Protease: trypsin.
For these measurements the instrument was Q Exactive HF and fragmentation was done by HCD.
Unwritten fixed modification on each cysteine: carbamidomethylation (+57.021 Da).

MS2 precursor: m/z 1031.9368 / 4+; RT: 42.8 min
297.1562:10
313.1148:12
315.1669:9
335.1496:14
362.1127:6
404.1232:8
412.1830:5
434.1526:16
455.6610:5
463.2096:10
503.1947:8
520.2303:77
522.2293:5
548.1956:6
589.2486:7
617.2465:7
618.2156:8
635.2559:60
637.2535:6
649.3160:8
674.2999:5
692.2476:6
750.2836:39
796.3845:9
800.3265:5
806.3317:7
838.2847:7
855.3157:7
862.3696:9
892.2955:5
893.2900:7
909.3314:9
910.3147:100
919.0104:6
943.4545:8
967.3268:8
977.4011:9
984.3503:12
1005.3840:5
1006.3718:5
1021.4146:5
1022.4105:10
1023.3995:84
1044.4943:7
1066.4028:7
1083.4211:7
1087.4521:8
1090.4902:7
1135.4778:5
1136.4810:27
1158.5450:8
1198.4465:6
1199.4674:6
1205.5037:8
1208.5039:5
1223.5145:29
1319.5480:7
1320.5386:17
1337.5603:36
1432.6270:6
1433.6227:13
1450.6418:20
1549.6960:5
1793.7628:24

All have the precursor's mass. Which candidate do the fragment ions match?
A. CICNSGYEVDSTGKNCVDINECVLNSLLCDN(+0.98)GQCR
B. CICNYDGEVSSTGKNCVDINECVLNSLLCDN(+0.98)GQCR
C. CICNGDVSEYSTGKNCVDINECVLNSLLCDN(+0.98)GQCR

A: CICNSGYEVDSTGKNCVDINECVLNSLLCDN(+0.98)GQCR. Looking at matched b and y ions, we get 20 for A, 17 for B and 17 for C.

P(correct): 99%
Assignments: LNS-H2O internal = 297.16 | LNS internal = 315.17 | y2 = 335.15 | CNS internal = 362.11 | NEC internal = 404.12 | b3 = 434.15 | y7++ = 455.66 | y3 = 463.21 | NECV internal = 503.19 | y4 = 520.23 | b4 = 548.20 | y5 = 635.26 | b6 = 692.25 | y6 = 750.28 | b7-NH3 = 838.28 | b7 = 855.32 | y7-H2O = 892.30 | y7-NH3 = 893.29 | y7 = 910.31 | b8-NH3 = 967.33 | b8 = 984.35 | y8-H2O = 1005.38 | y8-NH3 = 1006.37 | b18-H2O++ = 1021.41 | y8 = 1023.40 | b9-NH3 = 1066.40 | b9 = 1083.42 | y9 = 1136.48 | b10 = 1198.45 | y10-H2O = 1205.50 | b21++ = 1208.50 | y10 = 1223.51 | y11-H2O = 1319.55 | y11-NH3 = 1320.54 | y11 = 1337.56 | y12-H2O = 1432.63 | y12-NH3 = 1433.62 | y12 = 1450.64